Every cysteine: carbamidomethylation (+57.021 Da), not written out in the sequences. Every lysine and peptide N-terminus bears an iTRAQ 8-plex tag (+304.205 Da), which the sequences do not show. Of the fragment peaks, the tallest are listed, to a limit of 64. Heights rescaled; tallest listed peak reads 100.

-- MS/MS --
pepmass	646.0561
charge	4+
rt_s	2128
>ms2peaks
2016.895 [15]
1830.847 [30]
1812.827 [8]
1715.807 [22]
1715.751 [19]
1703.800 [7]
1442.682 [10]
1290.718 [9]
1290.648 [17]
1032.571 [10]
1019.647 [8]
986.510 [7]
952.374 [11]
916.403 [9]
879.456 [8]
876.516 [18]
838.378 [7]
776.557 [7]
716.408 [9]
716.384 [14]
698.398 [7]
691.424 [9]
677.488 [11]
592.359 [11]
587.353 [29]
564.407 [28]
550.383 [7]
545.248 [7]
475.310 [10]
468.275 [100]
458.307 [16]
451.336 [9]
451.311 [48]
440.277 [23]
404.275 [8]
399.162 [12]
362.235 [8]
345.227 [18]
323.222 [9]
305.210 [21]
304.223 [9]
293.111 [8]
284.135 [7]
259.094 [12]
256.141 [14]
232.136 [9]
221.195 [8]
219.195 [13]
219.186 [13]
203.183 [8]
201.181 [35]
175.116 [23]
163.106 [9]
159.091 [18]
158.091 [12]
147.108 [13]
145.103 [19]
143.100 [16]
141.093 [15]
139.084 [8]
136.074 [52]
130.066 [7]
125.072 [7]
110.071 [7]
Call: YPWEGSDRDYQYEELLGR with an M+1 precursor (confidence 75%); or YPWEGSDRDYQ[+0.9840]YEELLGR (confidence 5%)
Measured neutral mass: 2580.195 Da (M+1 peak)
Assigned peaks, assuming the first: 468.275 (b(1)+), 136.074 (immonium Y), 587.353 (y(5)+), 175.116 (y(1)+), 440.277 (a(1)+), 305.210 (intact tag), 159.091 (immonium W), 345.227 (y(3)+), 458.307 (y(4)+), 716.384 (y(6)+), 158.091 (y(1)-NH3+), 232.136 (y(2)+), 1812.827 (y(15)-NH3+), 879.456 (y(7)+)

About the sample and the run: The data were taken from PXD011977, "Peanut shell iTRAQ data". Species sampled: Arachis hypogaea. Experimental condition: run type: fraction series; material: shell; extract: high-pH reversed-phase peptide fraction; itraq channels: mixed treatment conditions. Protease: trypsin. Recorded on TripleTOF 5600.